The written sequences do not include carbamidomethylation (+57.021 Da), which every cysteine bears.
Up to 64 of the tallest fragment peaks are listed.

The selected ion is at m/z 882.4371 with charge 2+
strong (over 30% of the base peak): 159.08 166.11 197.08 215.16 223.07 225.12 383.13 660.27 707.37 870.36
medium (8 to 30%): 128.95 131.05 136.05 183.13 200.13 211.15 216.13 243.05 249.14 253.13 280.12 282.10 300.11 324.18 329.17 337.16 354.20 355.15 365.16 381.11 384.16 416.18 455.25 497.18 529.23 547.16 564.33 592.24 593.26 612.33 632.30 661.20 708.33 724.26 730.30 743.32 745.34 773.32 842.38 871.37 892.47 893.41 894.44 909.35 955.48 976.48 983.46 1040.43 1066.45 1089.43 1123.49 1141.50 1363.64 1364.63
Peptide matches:
1. EIGTPIIMHDYLTGGF	confident, 99%
Modifications: none
Theoretical neutral mass: 1762.8600 Da
Precursor mass error: -0.2 ppm
Share of listed intensity explained: 34%
Neutral mass: 1762.860 Da
Residues whose order the peaks leave open: E1-I2, P5-I7, H9-L12
Explained peaks: immonium Y = 136.05; y(1) = 166.11; a(2) = 215.16; y(2) = 223.07; b(2)-H2O = 225.12; b(2) = 243.05; y(3) = 280.12; b(3)-H2O = 282.10; b(3) = 300.11; y(4) = 381.11; b(4)-H2O = 383.13; y(8)^2 = 455.25; b(7) = 724.26; y(8) = 909.35; y(9) = 1040.43; b(10)-H2O = 1089.43; y(12) = 1363.64; y(12) iso1 = 1364.63

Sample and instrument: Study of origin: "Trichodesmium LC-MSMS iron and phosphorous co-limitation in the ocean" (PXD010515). The sample analysed here came from Trichodesmium erythraeum IMS101. Conditions of this sample: strain: IMS101. The proteins had been digested by trypsin. The experiment used Orbitrap Fusion as its mass spectrometer. Fragments were measured at unit resolution, so match them within 0.5 m/z.